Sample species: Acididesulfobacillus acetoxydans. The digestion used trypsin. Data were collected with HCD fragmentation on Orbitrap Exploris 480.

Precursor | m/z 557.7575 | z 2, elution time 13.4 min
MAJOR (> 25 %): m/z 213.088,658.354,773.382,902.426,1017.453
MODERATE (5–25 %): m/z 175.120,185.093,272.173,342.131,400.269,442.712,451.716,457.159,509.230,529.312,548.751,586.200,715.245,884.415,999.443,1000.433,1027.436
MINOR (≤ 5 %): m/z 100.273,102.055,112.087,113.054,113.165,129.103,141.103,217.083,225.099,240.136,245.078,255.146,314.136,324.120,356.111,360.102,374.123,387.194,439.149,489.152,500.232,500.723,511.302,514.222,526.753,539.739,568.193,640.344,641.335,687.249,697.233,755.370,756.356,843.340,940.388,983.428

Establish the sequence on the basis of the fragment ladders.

Precursor record: m/z 557.7575 | charge 2+ | neutral mass 1113.500 Da.

y series, C-terminal residue first, counted from water plus a proton (19.018):
y1 175.120: +156.102 = R
y2 272.173: +97.053 = P
y3 400.269: +128.096 = K
y4 529.312: +129.043 = E
y5 658.354: +129.042 = E
y6 773.382: +115.028 = D
y7 902.426: +129.044 = E
y8 1017.453: +115.027 = D
Final y -> MH+: 97.05 = P

b ladder as read from the N-terminus, with a proton (1.007) as the base:
b2 213.088: +212.081 = maybe D + P; order not shown
b3 342.131: +129.043 = E
b4 457.159: +115.028 = D
b5 586.200: +129.041 = E
b6 715.245: +129.045 = E
b7 843.340: +128.095 = K
b8 940.388: +97.048 = P
Subtract the last b ion from the whole peptide (MH+, less water): 156.11 = R

Sequence matched: PDEDEEKPR (theoretical mass 1113.494 Da).

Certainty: 99%
Explained peaks: 175.120 y1, 272.173 y2, 400.269 y3, 529.312 y4, 658.354 y5, 773.382 y6, 387.194 y6(2+), 902.426 y7, 451.716 y7(2+), 1017.453 y8, 509.230 y8(2+), 213.088 b2, 342.131 b3, 457.159 b4, 586.200 b5, 715.245 b6, 843.340 b7, 940.388 b8, 255.146 y2-NH3, 511.302 y4-H2O, 640.344 y5-H2O, 641.335 y5-NH3, 755.370 y6-H2O, 756.356 y6-NH3, 884.415 y7-H2O, 442.712 y7-H2O(2+), 999.443 y8-H2O, 1000.433 y8-NH3, 324.120 b3-H2O, 439.149 b4-H2O, 568.193 b5-H2O, 697.233 b6-H2O, 185.093 a2, 314.136 a3, 687.249 a6, 548.751 p-H2O(2+), 217.083 internal-DE-CO, 245.078 internal-DE, 356.111 internal-EDE-H2O, 374.123 internal-EDE, 489.152 internal-DEDE, 102.055 Imm-E, 112.087 Imm-R-NH3